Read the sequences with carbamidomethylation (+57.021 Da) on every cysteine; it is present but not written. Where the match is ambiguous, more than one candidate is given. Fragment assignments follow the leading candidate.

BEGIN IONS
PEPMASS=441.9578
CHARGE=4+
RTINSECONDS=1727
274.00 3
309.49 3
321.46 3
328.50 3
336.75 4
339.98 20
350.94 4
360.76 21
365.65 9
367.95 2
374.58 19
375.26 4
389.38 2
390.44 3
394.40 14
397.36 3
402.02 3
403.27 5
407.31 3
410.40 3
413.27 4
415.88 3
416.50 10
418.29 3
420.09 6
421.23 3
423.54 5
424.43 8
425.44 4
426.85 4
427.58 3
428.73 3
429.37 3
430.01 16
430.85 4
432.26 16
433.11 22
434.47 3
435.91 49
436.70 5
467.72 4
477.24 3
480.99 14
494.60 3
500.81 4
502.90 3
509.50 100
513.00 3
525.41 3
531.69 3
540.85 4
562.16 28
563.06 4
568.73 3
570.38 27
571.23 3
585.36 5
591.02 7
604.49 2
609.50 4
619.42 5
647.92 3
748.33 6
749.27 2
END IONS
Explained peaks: 416.50 -> y7++; 480.99 -> y8++; 509.50 -> y9++; 432.26 -> y12+++; 585.36 -> b6; 748.33 -> b7; 374.58 -> b7++; 339.98 -> y9+++ or b3; 394.40 -> b8-H2O++ or y10+++; 749.27 -> b7 13C
Sequences that fit:
1) THTMGGYGEDRGINTR	0.99
Modified residues: none; Molecular formula: C71H113N25O26S; Intensity explained: 38%; Bond coverage: 5 of 15; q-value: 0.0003; Protein match: Kinesin-like protein (Tb10.61.1750, Q388B7); Residues: 577-592; Species: Trypanosoma brucei; Observed mass: 1763.802 Da; Residues whose order the peaks leave open: T1-M4, D10-R16

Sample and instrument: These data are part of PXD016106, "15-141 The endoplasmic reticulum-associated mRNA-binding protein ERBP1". Organism of origin: Trypanosoma brucei. Experimental condition: material: bloodstream-form cells, affinity-purified protein complexes; extract: tandem affinity purification eluate. Protease for the digest: trypsin. MS instrument: LTQ Orbitrap | fragmentation: CID. Expect fragment mass errors of up to 0.5 m/z.